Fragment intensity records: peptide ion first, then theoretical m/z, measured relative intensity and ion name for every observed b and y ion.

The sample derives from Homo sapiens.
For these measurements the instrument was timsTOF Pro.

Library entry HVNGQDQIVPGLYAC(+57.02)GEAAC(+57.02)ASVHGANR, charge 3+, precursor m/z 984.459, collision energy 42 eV
peak(351.178, 482) <b3>
peak(390.175, 298) <b7++>
peak(417.220, 504) <y4>
peak(446.717, 684) <b8++>
peak(486.227, 531) <y9++>
peak(521.746, 1000) <y10++>
peak(554.279, 364) <y5>
peak(621.786, 285) <y12++>
peak(651.284, 158) <b6>
peak(653.348, 259) <y6>
peak(779.343, 211) <b7>
peak(811.417, 180) <y8>
peak(892.427, 290) <b8>
peak(971.448, 329) <y9>
peak(980.941, 412) <y19++>
peak(991.496, 140) <b9>
peak(1042.485, 189) <y10>
peak(1258.654, 518) <b12>
peak(1358.122, 351) <y26++>

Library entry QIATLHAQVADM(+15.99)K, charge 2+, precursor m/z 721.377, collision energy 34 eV
peak(242.150, 497) <b2>
peak(294.148, 731) <y2>
peak(313.187, 731) <b3>
peak(409.175, 640) <y3>
peak(414.235, 428) <b4>
peak(480.212, 554) <y4>
peak(527.319, 292) <b5>
peak(579.281, 509) <y5>
peak(664.378, 463) <b6>
peak(707.339, 377) <y6>
peak(735.415, 234) <b7>
peak(778.376, 1000) <y7>
peak(863.473, 548) <b8>
peak(915.435, 554) <y8>
peak(962.542, 240) <b9>
peak(1028.519, 617) <y9>
peak(1033.579, 269) <b10>
peak(1129.567, 314) <y10>
peak(1148.606, 274) <b11>
peak(1200.604, 423) <y11>
peak(1295.641, 411) <b12>

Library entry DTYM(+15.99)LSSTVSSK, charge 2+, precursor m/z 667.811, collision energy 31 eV
peak(234.145, 504) <y2>
peak(321.177, 375) <y3>
peak(380.145, 339) <b3>
peak(420.245, 327) <y4>
peak(527.181, 371) <b4>
peak(608.325, 480) <y6>
peak(640.265, 331) <b5>
peak(695.357, 1000) <y7>
peak(808.441, 145) <y8>
peak(915.376, 153) <b8>
peak(955.477, 145) <y9>
peak(1118.540, 153) <y10>

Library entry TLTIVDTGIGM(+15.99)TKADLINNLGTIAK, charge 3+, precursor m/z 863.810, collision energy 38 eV
peak(215.139, 665) <b2>
peak(316.187, 1000) <b3>
peak(331.234, 567) <y3>
peak(429.271, 407) <b4>
peak(432.282, 448) <y4>
peak(489.303, 490) <y5>
peak(528.339, 335) <b5>
peak(602.387, 232) <y6>
peak(643.366, 273) <b6>
peak(716.430, 283) <y7>
peak(736.428, 443) <y14++>
peak(744.414, 438) <b7>
peak(809.945, 809) <y15++>
peak(830.473, 46) <y8>
peak(838.456, 428) <y16++>
peak(894.998, 46) <y17++>
peak(914.519, 144) <b9>
peak(923.509, 402) <y18++>
peak(974.033, 320) <y19++>
peak(1031.546, 959) <y20++>
peak(1051.064, 428) <b20++>
peak(1081.080, 464) <y21++>
peak(1137.622, 732) <y22++>
peak(1171.668, 232) <y11>
peak(1188.146, 46) <y23++>
peak(1242.705, 345) <y12>

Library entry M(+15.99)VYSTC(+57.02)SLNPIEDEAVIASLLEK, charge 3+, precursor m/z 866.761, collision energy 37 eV
peak(389.239, 381) <y3>
peak(410.174, 515) <b3>
peak(497.206, 769) <b4>
peak(502.324, 597) <y4>
peak(589.356, 575) <y5>
peak(660.393, 530) <y6>
peak(758.285, 1000) <b6>
peak(763.919, 880) <y14++>
peak(773.477, 396) <y7>
peak(820.941, 478) <y15++>
peak(845.317, 649) <b7>
peak(872.545, 724) <y8>
peak(943.582, 351) <y9>
peak(958.401, 858) <b8>
peak(1072.444, 627) <b9>
peak(1072.625, 410) <y10>
peak(1176.586, 955) <y21++>
peak(1187.652, 366) <y11>
peak(1316.694, 366) <y12>

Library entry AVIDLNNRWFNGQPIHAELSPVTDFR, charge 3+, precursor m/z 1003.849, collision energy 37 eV
peak(322.187, 897) <y2>
peak(672.346, 938) <b11++>
peak(734.383, 649) <y6>
peak(741.391, 959) <y13++>
peak(764.886, 516) <b13++>
peak(821.415, 392) <y7>
peak(974.003, 371) <b17++>
peak(1038.524, 1000) <b18++>
peak(1057.526, 619) <y18++>
peak(1063.542, 917) <y9>
peak(1082.574, 423) <b9>
peak(1134.579, 876) <y10>
peak(1135.577, 722) <y19++>

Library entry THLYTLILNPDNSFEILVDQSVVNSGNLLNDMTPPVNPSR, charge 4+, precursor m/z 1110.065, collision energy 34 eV
peak(352.198, 557) <b3>
peak(359.204, 719) <y3>
peak(383.714, 539) <y7++>
peak(434.238, 1000) <y8++>
peak(473.247, 874) <y4>
peak(499.758, 623) <y9++>
peak(614.293, 736) <y11++>
peak(669.368, 395) <y6>
peak(727.377, 491) <y13++>
peak(729.393, 168) <b6>
peak(766.421, 503) <y7>
peak(842.477, 407) <b7>
peak(867.468, 785) <y8>
peak(879.938, 712) <b15++>
peak(913.447, 485) <y17++>
peak(936.481, 485) <b16++>
peak(955.561, 467) <b8>
peak(993.023, 60) <b17++>
peak(1012.515, 443) <y19++>
peak(1042.557, 335) <b18++>
peak(1069.604, 311) <b9>
peak(1113.536, 323) <y10>
peak(1164.099, 347) <b20++>

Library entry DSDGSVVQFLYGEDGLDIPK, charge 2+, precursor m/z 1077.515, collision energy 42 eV
peak(244.166, 776) <y2>
peak(357.250, 1000) <y3>
peak(462.147, 757) <b5>
peak(561.215, 598) <b6>
peak(660.284, 738) <b7>
peak(757.409, 766) <y7>
peak(788.342, 794) <b8>
peak(886.452, 467) <y8>
peak(935.411, 589) <b9>
peak(943.473, 243) <y9>
peak(1048.495, 495) <b10>
peak(1106.536, 495) <y10>
peak(1211.558, 430) <b11>
peak(1219.620, 542) <y11>
peak(1366.689, 486) <y12>

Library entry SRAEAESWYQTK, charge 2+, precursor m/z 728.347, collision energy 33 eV
peak(248.160, 796) <y2>
peak(444.220, 741) <b4>
peak(539.282, 806) <y4>
peak(644.300, 454) <b6>
peak(731.332, 611) <b7>
peak(812.394, 1000) <y6>
peak(917.411, 472) <b8>
peak(1080.474, 463) <b9>
peak(1141.516, 602) <y9>
peak(1208.533, 389) <b10>

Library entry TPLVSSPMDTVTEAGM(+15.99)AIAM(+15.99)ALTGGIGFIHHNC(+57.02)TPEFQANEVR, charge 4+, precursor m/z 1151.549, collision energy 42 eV
peak(411.260, 1000) <b4>
peak(498.292, 391) <b5>
peak(585.324, 563) <b6>
peak(588.310, 448) <y5>
peak(1142.040, 862) <y20++>
peak(1249.106, 632) <y22++>